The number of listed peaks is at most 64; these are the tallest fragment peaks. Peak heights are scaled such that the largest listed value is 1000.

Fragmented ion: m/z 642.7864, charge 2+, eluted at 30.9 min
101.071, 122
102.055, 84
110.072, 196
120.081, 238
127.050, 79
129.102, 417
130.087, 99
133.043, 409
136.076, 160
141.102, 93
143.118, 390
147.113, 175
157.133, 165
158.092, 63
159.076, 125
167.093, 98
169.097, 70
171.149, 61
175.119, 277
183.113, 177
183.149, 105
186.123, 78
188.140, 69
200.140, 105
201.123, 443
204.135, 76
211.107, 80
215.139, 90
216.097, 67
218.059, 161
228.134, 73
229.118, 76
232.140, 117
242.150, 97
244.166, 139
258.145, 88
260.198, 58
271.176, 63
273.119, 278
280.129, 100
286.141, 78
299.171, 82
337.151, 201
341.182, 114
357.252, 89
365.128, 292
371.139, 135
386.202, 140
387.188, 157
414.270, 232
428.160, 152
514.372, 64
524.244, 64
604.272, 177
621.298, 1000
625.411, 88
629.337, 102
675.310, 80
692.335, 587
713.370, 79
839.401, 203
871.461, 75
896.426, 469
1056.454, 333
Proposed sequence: EVC[Carbamidomethyl]GFAPYE[Carbamidomethyl]R (prob. 75%); or anything else (prob. 25%)
Precursor neutral mass: 1283.558 Da
Assigned peaks:
101.071, 122 [unknown]
102.055, 84 [a1+]
110.072, 196 [unknown]
120.081, 238 [imm. F]
127.050, 79 [unknown]
129.102, 417 [unknown]
130.087, 99 [unknown]
133.043, 409 [imm. C(cam)]
136.076, 160 [imm. Y]
141.102, 93 [int(AP-CO)]
143.118, 390 [unknown]
147.113, 175 [unknown]
157.133, 165 [unknown]
158.092, 63 [y1-NH3+]
159.076, 125 [unknown]
167.093, 98 [unknown]
169.097, 70 [int(AP)]
171.149, 61 [unknown]
175.119, 277 [y1+]
183.113, 177 [unknown]
183.149, 105 [unknown]
186.123, 78 [unknown]
188.140, 69 [unknown]
200.140, 105 [unknown]
201.123, 443 [a2+]
204.135, 76 [unknown]
211.107, 80 [b2-H2O+]
215.139, 90 [unknown]
216.097, 67 [unknown]
218.059, 161 [int(C[Carbamidomethyl]G)]
228.134, 73 [unknown]
229.118, 76 [b2+]
232.140, 117 [unknown]
242.150, 97 [unknown]
244.166, 139 [unknown]
258.145, 88 [unknown]
260.198, 58 [unknown]
271.176, 63 [unknown]
273.119, 278 [unknown]
280.129, 100 [unknown]
286.141, 78 [unknown]
299.171, 82 [unknown]
337.151, 201 [unknown]
341.182, 114 [unknown]
357.252, 89 [unknown]
365.128, 292 [int(C[Carbamidomethyl]GF)]
371.139, 135 [b3-H2O+]
386.202, 140 [unknown]
387.188, 157 [unknown]
414.270, 232 [unknown]
428.160, 152 [b4-H2O+]
514.372, 64 [unknown]
524.244, 64 [y3+]
604.272, 177 [y4-NH3+]
621.298, 1000 [y4+]
625.411, 88 [unknown]
629.337, 102 [unknown]
675.310, 80 [y5-NH3+]
692.335, 587 [y5+]
713.370, 79 [unknown]
839.401, 203 [y6+]
871.461, 75 [unknown]
896.426, 469 [y7+]
1056.454, 333 [y8+]

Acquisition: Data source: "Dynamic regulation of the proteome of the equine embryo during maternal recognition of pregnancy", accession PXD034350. The analysed material came from Equus caballus. Sample details: material: embryo (conceptus). The peptides result from digestion with trypsin. Fragmentation: HCD; instrument: Q Exactive HF.